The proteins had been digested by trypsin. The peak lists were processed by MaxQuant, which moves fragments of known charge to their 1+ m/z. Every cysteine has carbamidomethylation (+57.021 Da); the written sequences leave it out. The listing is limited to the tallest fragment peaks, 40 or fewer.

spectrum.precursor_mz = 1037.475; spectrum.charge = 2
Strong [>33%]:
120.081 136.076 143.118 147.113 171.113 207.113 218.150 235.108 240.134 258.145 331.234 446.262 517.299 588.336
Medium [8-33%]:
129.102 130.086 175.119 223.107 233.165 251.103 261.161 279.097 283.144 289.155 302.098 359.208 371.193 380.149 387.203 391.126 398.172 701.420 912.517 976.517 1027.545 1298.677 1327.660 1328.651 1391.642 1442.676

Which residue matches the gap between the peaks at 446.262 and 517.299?
Subtraction gives 71.037, which matches the residue mass of alanine (A) (71.037).

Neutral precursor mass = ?
By the relation M = (m/z − 1.00728) × 2, M is 2072.935 Da.

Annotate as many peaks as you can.
147.113: y1+ +K
218.150: y2+ +A
331.234: y3+ +L
446.262: y4+ +D
517.299: y5+ +A
588.336: y6+ +A
701.420: y7+ +L
976.517: y9+ +M[+15.9949]Q
1391.642: y13+
171.113: b2+ +AV
258.145: b3+ +S
129.102: y1-H2O+
130.086: y1-NH3+
912.517: y9-CH4SO+
1027.545: y10-CH4SO+
1442.676: y14-CH4SO+
240.134: b3-H2O+
387.203: b4-H2O+
143.118: a2+
207.113: SF-CO internal
235.108: SF internal
251.103: YD-CO internal
279.097: YD internal
371.193: LAAD internal
391.126: QDM[+15.9949] internal
398.172: SFY internal
120.081: immonium F
136.076: immonium Y

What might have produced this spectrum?
AVSFYDGDQDM[+15.9949]QLAADLAK - secure